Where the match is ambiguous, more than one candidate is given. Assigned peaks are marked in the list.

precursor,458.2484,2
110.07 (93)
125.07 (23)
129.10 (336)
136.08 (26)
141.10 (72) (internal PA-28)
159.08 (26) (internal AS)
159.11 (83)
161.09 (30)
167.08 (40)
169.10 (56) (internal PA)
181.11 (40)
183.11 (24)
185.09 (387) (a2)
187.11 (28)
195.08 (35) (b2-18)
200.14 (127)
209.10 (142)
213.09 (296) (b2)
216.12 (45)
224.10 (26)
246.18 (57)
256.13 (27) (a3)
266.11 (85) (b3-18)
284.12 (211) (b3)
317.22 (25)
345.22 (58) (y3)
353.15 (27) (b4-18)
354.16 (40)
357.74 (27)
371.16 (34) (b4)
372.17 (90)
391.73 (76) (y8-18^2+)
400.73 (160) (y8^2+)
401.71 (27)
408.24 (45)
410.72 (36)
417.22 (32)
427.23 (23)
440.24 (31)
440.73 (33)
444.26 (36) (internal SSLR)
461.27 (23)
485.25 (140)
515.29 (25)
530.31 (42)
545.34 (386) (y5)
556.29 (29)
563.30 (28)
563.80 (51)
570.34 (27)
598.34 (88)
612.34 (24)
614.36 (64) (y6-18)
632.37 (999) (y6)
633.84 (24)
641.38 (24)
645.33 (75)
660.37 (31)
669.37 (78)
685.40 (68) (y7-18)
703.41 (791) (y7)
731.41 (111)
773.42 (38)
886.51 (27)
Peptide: DPASSLRVA
Confidence: 0.99
PTMs: none; Chemical formula: C38H66N12O14; Calculated mass: 914.4821 Da; Error: +0.1 ppm; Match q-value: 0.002; Source protein: RalBP1-associated Eps domain-containing protein 1 (REPS1, Q96D71); Organism: Homo sapiens; Measured neutral mass: 914.482 Da; Residues whose order the peaks leave open: S5-L6, R7-A9
Likely interfering peptide: HAYIIAKV [z=2] - 209.10: b2, 246.18: y2, 317.22: y3, 372.17: b3, 485.25: b4, 598.34: b5, 669.37: b6

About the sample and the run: Source organism: Homo sapiens. Sample conditions: extract: HLA-I bound peptides (immunoprecipitation). These are peptides measured without any protease digest. MS instrument: Orbitrap Fusion Lumos | fragmentation: HCD.